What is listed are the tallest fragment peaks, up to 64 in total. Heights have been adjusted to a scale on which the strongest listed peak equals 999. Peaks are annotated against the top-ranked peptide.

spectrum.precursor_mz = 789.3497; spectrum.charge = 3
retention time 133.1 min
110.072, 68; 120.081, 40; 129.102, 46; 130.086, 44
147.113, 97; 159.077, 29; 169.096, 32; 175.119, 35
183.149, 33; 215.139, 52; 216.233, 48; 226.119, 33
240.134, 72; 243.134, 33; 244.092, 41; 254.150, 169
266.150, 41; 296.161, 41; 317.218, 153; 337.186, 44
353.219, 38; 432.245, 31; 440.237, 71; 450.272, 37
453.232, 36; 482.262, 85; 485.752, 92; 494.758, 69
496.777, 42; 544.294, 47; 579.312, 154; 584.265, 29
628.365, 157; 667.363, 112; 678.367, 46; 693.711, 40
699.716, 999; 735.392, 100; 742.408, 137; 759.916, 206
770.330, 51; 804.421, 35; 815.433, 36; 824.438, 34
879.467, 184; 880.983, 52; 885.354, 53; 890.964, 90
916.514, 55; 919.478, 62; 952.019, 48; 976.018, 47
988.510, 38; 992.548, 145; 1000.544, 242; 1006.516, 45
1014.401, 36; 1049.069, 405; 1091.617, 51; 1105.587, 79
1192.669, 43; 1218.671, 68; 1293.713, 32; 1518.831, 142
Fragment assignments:
mz,ion
175.12,y(1)
453.23,y(3)
584.27,y(4)
770.33,y(6)
885.35,y(7)
1014.40,y(8)
243.13,b(2)
296.16,b(3)-H2O
215.14,a(2)
120.08,immonium F
Potential peptides:
1) ELAAEVEVQDGPNEDGEMFMR (85%)
Formula: C98H152N26O38S2
Precursor mass error: +3.0 ppm
Matched intensity: 7%
Bond coverage: 7 of 20
Protein match: Cytochrome c1, heme protein, mitochondrial (CYC1, P08574)
Precursor neutral mass: 2365.027 Da
Order taken from the database: E1-L2, A3-N13, G16-E17, F19-M20

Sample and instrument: The sample was sourced from Homo sapiens. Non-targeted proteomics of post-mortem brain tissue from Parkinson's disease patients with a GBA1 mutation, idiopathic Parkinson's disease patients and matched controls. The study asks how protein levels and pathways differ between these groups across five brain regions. Sample conditions: material: brain tissue; clinical group: idiopathic Parkinson's disease. Proteolysis was carried out with trypsin. Fragment spectra were generated by HCD and measured on Q Exactive HF.